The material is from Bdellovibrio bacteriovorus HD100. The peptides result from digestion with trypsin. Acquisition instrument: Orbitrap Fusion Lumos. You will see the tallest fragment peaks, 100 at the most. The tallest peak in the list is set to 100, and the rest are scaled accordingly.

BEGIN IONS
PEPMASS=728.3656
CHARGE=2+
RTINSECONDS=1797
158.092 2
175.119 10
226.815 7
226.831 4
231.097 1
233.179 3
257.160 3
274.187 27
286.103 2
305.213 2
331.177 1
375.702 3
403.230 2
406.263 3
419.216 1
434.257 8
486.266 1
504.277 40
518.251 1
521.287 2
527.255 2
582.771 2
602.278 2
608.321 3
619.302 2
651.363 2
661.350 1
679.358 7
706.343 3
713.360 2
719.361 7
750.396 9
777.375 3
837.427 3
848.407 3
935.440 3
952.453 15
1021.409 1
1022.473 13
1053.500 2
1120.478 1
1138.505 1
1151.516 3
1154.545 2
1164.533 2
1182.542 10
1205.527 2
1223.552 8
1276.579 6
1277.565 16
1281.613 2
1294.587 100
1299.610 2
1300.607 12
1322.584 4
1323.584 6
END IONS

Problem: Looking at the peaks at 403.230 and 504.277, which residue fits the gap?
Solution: Delta = 101.047; match: threonine (T) (residue mass 101.048).

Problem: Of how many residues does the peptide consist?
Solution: 11 residues.

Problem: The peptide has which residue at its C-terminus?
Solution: The residue is arginine (R).

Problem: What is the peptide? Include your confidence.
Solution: [TMTpro]-ESSAASDTEVR, probability 0.99

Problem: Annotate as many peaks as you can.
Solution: 158.092: y1-NH3; 175.119: y1; 231.097: int. TE; 257.160: y2-NH3; 274.187: y2; 305.213: intact tag; 403.230: y3; 406.263: a1; 434.257: b1; 486.266: y4-H2O; 504.277: y4; 521.287: b2; 602.278: y5-NH3; 608.321: b3; 619.302: y5; 651.363: a4; 661.350: b4-H2O; 679.358: b4; 719.361: prec-H2O(2+); 750.396: b5; 777.375: y7; 837.427: b6; 848.407: y8; 935.440: y9; 952.453: b7; 1022.473: y10; 1053.500: b8; 1154.545: a9; 1164.533: b9-H2O; 1182.542: b9; 1281.613: b10

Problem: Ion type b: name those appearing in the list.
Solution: b1, b2, b3, b4, b5, b6, b7, b8, b9 and b10.

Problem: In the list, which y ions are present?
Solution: y1, y2, y3, y4, y5, y7, y8, y9 and y10.

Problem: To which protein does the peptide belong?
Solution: Uncharacterized protein (Bd3472, Q6MHR8), residues 79 to 89.